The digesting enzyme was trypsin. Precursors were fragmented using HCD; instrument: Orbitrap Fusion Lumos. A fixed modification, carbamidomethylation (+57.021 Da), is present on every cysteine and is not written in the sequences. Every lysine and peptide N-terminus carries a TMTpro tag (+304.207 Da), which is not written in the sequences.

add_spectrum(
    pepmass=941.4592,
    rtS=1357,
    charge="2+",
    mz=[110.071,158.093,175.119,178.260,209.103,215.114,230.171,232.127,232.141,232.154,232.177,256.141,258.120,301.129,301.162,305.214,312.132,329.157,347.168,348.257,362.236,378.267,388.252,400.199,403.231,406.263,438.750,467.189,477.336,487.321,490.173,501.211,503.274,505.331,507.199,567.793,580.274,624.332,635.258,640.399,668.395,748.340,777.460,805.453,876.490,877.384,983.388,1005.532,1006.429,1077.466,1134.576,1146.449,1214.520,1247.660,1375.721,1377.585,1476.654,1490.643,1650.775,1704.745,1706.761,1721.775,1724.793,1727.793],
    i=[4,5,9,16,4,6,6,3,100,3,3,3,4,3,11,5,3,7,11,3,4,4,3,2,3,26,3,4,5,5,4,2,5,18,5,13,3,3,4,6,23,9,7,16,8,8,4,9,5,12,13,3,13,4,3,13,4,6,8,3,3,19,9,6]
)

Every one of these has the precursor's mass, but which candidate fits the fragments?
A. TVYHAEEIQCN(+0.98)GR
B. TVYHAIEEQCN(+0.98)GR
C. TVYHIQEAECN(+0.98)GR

A, peptide TVYHAEEIQCN(+0.98)GR. Matched fragment ions of the b and y series: 25 for A, 19 for B and 14 for C.

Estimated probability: 99%
Peak assignments: 110.07 (Imm-H); 158.09 (y(1)-NH3); 175.12 (y(1)); 209.10 (int(HA)); 215.11 (y(2)-NH3); 232.14 (y(2)); 301.13 (int(YH)); 305.21 (cleaved tag); 329.16 (y(3)-H2O); 347.17 (y(3)); 378.27 (a(1)); 400.20 (int(VYH)); 406.26 (b(1)); 467.19 (int(HAEE)); 477.34 (a(2)); 487.32 (b(2)-H2O); 490.17 (y(4)-NH3); 501.21 (int(YHAE)); 503.27 (b(6)++); 505.33 (b(2)); 507.20 (y(4)); 567.79 (b(7)++); 624.33 (b(8)++); 635.26 (y(5)); 640.40 (a(3)); 668.40 (b(3)); 748.34 (y(6)); 777.46 (a(4)); 805.45 (b(4)); 876.49 (b(5)); 877.38 (y(7)); 1005.53 (b(6)); 1006.43 (y(8)); 1077.47 (y(9)); 1134.58 (b(7)); 1214.52 (y(10)); 1247.66 (b(8)); 1375.72 (b(9)); 1377.59 (y(11)); 1476.65 (y(12)); 1650.78 (b(11))